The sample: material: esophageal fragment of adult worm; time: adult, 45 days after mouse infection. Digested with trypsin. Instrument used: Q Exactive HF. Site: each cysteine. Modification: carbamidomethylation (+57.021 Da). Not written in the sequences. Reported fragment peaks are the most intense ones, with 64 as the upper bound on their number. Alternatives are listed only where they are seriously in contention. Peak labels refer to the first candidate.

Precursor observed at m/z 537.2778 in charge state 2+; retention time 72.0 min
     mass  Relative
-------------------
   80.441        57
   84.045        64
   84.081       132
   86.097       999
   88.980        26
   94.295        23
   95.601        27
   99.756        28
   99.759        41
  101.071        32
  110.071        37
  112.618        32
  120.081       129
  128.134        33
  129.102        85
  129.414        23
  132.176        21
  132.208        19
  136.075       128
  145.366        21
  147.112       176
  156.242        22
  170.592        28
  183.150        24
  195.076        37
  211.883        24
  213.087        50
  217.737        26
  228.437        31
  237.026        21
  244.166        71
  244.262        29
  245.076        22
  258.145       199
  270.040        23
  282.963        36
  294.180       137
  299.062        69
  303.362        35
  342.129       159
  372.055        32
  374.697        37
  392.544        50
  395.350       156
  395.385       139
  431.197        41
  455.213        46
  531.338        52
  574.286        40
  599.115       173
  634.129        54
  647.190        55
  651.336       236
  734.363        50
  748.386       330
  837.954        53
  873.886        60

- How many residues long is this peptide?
  Residues: 9.

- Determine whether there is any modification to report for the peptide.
  Yes (cyclisation to pyroglutamate on the N-terminus).

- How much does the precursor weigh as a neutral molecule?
  By the relation M = (m/z − 1.00728) × 2, M is 1072.541 Da.

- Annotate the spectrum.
  - 147.112: y1 +K
- 294.180: y2 +F
- 651.336: y5 +DEL
- 748.386: y6 +P
- 374.697: y6(2+)
- 213.087: b2 +[Gln->pyro-Glu]-QT
- 129.102: y1-H2O
- 195.076: b2-H2O
- 84.045: a1
- 245.076: DE internal
- 342.129: PDE internal
- 455.213: IPDE internal
- 84.081: imm(K-NH3)
- 86.097: imm(L/I)
- 101.071: imm(Q)
- 120.081: imm(F)

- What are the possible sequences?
  [Gln->pyro-Glu]-QTIPDELFK
Conf.: secure

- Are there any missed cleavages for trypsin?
  No.

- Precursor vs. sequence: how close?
  Referenced to the computed m/z of 537.2793, the error is -2.8 ppm.

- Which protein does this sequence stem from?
  RNA helicase (G4V8E4), residues 441 to 449.